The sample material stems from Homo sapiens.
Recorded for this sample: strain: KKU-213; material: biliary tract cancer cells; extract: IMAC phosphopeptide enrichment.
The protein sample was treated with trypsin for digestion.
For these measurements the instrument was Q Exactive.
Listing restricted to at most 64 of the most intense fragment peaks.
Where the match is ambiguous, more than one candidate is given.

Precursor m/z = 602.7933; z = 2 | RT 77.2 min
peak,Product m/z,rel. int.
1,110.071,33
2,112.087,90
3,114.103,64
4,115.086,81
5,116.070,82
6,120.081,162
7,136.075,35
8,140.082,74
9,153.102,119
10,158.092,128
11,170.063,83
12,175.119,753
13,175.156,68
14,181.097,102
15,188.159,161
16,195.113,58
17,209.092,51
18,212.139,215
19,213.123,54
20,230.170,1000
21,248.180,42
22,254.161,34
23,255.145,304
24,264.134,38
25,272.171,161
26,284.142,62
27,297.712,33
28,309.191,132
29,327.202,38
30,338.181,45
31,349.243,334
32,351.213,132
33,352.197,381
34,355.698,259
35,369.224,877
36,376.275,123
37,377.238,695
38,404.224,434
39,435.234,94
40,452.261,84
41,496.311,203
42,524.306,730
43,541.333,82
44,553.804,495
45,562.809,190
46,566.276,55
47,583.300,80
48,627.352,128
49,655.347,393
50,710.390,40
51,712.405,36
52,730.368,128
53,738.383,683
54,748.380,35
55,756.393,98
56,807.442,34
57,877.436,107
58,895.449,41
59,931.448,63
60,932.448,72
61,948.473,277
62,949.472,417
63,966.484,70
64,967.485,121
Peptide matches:
1. (+229.16)-FFMT(+79.97)PPR | 0.99
Modified residues: a TMT 6/10/11-plex tag on the N-terminus and phosphorylation on T4; Formula: C51[13C]4H83N11[15N]O14PS; Theoretical neutral mass: 1203.5715 Da; Error: +0.5 ppm; Explained intensity: 65%; Backbone bonds with an ion: 6 of 6; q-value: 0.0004; Protein's organism: Homo sapiens; Observed mass: 1203.572 Da
Annotation:
112.087 → Imm-R-NH3
120.081 → Imm-F
158.092 → y1-NH3
175.119 → y1
195.113 → int PP
230.170 → whole tag
254.161 → y2-H2O
255.145 → y2-NH3
272.171 → y2
349.243 → a1
351.213 → y3-H2O
352.197 → y3-NH3
369.224 → y3
377.238 → b1
452.261 → y4-H3PO4
496.311 → a2
524.306 → b2
553.804 → p-H3PO4^2+
583.300 → y5-H3PO4
627.352 → a3
655.347 → b3
730.368 → y6-H3PO4
738.383 → b4-H3PO4